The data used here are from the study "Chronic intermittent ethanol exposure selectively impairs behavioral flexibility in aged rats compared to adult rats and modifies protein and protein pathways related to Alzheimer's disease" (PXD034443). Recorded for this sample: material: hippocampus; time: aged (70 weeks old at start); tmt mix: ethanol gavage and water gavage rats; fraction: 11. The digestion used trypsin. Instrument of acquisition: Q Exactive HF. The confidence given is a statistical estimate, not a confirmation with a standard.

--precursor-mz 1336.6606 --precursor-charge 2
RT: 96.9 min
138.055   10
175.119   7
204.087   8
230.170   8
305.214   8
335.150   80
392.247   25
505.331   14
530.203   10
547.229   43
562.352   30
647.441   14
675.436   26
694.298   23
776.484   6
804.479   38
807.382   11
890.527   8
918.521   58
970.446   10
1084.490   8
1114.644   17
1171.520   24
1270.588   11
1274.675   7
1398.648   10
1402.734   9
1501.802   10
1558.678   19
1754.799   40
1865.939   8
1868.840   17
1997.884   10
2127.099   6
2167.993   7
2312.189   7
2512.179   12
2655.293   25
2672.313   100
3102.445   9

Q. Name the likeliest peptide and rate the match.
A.
1. [TMTpro]-SLGIENPVC[Carbamidomethyl]QVSNYLFPDC[Carbamidomethyl]R	0.99

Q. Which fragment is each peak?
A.
175.12 y1
305.21 intact tag
335.15 y2
392.25 b1
505.33 b2
530.20 y4-NH3
547.23 y4
562.35 b3
647.44 a4
675.44 b4
694.30 y5
776.48 a5
804.48 b5
807.38 y6
890.53 a6
918.52 b6
970.45 y7
1084.49 y8
1114.64 b8
1171.52 y9
1270.59 y10
1274.68 b9
1398.65 y11
1402.73 b10
1501.80 b11
1558.68 y12
1754.80 y14
1865.94 b14
1868.84 y15
1997.88 y16
2167.99 y18
2672.31 prec

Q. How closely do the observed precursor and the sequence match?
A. The theoretical value, m/z 1336.6602, yields a relative error of +0.3 ppm.

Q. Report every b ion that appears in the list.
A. b1, b2, b3, b4, b5, b6, b8, b9, b10, b11 and b14.

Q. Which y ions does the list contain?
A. y1, y2, y4, y5, y6, y7, y8, y9, y10, y11, y12, y14, y15, y16 and y18.